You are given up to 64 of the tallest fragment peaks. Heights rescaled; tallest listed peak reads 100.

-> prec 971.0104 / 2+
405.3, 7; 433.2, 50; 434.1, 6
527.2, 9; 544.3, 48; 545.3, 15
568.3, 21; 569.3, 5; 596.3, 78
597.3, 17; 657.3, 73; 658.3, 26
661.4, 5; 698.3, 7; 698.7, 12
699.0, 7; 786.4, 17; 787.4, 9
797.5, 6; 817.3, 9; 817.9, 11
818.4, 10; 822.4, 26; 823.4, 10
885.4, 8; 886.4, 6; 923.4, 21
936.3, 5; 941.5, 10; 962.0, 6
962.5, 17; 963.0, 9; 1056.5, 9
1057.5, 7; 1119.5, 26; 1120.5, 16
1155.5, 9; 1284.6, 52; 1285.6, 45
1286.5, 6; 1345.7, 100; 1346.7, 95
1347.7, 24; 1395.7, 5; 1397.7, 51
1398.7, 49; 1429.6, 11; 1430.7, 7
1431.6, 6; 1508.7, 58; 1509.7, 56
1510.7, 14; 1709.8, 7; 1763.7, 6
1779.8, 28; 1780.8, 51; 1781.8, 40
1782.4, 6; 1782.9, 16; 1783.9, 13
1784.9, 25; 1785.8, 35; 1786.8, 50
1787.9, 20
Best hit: [TMTpro]-QYPEFSVELPNTGR [high, 99%]
Calculated monoisotopic mass: 1939.9964 Da | Precursor error: +5.1 ppm | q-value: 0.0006 | Neutral mass: 1940.006 Da | Cleavage: one end was not made by the enzyme
Ions assigned: 405.3 a1, 433.2 b1, 434.1 b1 iso1, 527.2 y5-17, 544.3 y5, 545.3 y5 iso1, 568.3 a2, 596.3 b2, 597.3 b2 iso1, 657.3 y6, 658.3 y6 iso1, 786.4 y7, 787.4 y7 iso1, 822.4 b4, 823.4 b4 iso1, 885.4 y8, 941.5 a5, 962.0 p-18^2, 1056.5 b6, 1057.5 b6 iso1, 1119.5 y10, 1120.5 y10 iso1, 1155.5 b7, 1284.6 b8, 1285.6 b8 iso1, 1345.7 y12, 1346.7 y12 iso1, 1397.7 b9, 1398.7 b9 iso1, 1508.7 y13, 1509.7 y13 iso1, 1709.8 b12

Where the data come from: Material from Macaca mulatta was analysed. Conditions of this sample: run type: fraction series; material: seminal fluid; mixed conditions: pre-THC, moderate THC, heavy THC and post-discontinuation samples plus pooled reference. Proteins were subjected to digestion with trypsin. Note that the instrument was Orbitrap Fusion. MS2 resolution: low (0.5 m/z tolerance).